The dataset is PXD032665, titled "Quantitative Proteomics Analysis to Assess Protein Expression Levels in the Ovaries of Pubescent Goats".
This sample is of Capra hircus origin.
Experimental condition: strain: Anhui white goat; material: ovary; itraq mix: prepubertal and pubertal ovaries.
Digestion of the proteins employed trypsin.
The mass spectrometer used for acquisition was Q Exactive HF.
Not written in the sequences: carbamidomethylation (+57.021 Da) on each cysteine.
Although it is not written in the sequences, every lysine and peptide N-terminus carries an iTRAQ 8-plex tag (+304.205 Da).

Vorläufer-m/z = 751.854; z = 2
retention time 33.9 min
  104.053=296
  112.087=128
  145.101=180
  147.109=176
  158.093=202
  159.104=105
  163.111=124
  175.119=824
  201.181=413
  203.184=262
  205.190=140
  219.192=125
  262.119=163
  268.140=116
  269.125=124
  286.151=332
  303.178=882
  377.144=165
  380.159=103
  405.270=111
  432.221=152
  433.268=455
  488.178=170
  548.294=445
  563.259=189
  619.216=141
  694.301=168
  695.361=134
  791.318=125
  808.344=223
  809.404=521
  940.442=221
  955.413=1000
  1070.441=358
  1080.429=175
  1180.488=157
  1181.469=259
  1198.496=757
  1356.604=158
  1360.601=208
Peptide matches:
1. QDFNMMEQR, probability 99%
Mods: only the fixed ones
Backbone bonds with an ion: 8 of 8
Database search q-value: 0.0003
Neutral mass: 1501.693 Da
Residues the ladder does not order: none
Assignments: 104.053 [M immonium]; 112.087 [R-NH3 immonium]; 158.093 [y1-NH3]; 175.119 [y1]; 262.119 [internal-FN]; 286.151 [y2-NH3]; 303.178 [y2]; 377.144 [internal-DFN]; 405.270 [a1]; 432.221 [y3]; 433.268 [b1]; 548.294 [b2]; 563.259 [y4]; 694.301 [y5]; 695.361 [b3]; 791.318 [y6-NH3]; 808.344 [y6]; 809.404 [b4]; 940.442 [b5]; 955.413 [y7]; 1070.441 [y8]